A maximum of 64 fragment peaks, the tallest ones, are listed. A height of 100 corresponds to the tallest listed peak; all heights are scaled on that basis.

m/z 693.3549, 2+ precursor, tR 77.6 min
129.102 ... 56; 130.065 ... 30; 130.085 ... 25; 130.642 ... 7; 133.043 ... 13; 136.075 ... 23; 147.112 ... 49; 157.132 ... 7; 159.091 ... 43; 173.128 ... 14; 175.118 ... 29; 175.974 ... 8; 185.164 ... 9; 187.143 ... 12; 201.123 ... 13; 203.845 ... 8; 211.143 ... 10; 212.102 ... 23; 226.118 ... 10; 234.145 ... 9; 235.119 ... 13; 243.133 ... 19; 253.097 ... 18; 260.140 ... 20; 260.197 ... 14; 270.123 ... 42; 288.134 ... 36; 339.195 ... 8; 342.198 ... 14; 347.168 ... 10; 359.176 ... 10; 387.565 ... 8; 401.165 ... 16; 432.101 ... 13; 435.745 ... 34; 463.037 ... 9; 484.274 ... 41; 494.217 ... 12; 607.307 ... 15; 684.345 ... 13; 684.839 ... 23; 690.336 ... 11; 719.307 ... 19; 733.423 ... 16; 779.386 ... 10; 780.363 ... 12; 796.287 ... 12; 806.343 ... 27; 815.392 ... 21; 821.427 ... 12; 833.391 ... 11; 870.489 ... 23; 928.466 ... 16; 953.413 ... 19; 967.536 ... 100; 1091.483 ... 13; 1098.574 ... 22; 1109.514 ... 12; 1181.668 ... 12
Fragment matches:
147.112 y1
260.197 y2
733.423 y6
870.489 y7
435.745 y7++
967.536 y8
484.274 y8++
1098.574 y9
288.134 b2
129.102 y1-H2O
130.085 y1-NH3
270.123 b2-H2O
401.165 b3-H2O
260.140 a2
684.345 parent-H2O++
684.839 parent-NH3++
235.119 internal PH
494.217 internal PHC[+57.0215]V
133.043 imm C(cam)
159.091 imm W
Sequence: WTMPHC[+57.0215]VLTLK (confidence 99%)
Modifications: carbamidomethylation on C6 | Explained intensity: 53% | Bond coverage: 6 of 10

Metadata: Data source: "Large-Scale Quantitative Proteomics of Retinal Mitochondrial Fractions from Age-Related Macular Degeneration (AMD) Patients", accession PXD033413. The sample was sourced from Homo sapiens. Conditions of this sample: material: retinal pigment epithelium, organelle-enriched fraction; clinical group: early AMD (Minnesota Grading System stage 2). Protease used: trypsin. The instrument was Orbitrap Fusion Lumos.